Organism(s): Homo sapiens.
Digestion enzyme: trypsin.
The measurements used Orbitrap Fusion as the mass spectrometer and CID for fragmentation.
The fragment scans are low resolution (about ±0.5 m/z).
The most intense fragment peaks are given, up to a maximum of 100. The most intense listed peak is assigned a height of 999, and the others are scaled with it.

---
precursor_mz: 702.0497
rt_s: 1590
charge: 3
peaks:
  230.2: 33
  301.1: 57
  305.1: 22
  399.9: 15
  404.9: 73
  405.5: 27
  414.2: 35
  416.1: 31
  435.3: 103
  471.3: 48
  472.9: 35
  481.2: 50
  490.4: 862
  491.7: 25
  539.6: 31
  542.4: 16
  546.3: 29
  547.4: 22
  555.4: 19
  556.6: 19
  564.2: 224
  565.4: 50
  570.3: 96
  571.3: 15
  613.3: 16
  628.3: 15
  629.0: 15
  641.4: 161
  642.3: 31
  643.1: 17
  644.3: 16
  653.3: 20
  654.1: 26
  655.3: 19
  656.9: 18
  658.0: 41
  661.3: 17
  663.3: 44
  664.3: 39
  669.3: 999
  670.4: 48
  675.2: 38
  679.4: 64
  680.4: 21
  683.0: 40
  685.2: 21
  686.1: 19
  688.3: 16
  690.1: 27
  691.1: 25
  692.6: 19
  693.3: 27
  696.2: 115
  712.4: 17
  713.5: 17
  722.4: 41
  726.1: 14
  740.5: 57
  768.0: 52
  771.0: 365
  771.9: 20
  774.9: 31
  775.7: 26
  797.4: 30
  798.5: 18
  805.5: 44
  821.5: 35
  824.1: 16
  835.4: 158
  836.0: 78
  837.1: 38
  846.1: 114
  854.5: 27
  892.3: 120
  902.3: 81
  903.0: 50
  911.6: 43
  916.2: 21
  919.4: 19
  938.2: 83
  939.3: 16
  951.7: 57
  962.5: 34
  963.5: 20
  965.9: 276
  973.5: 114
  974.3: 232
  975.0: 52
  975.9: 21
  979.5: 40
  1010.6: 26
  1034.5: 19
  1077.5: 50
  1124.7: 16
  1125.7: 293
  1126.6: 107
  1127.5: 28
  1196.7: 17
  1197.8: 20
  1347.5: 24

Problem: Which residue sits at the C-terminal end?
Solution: That is arginine (R).

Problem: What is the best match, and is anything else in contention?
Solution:
  [TMT6plex]-ALGVAVGGGVDGSRDELFR	0.99

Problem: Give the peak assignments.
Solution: 301.1 is b1+; 414.2 is b2+; 435.3 is y3+; 471.3 is b3+; 490.4 is y8++; 546.3 is y4-H2O+; 564.2 is y4+; 570.3 is b4+; 571.3 is b4+ M+1; 641.4 is b5+; 642.3 is b5+ M+1; 679.4 is y5+; 680.4 is y5+ M+1; 683.0 is y13++; 696.2 is prec-H2O+++; 740.5 is b6+; 768.0 is y15++; 771.0 is b15++; 797.4 is b7+; 798.5 is b7+ M+1; 835.4 is y6+; 846.1 is y17++; 854.5 is b8+; 892.3 is b17++; 902.3 is y18++; 911.6 is b9+; 965.9 is b18++; 979.5 is y8+; 1010.6 is b10+; 1077.5 is y9-NH3+; 1125.7 is b11+; 1126.6 is b11+ M+1

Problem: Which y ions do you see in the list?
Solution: y3, y4, y5, y6, y8, y13, y15, y17 and y18.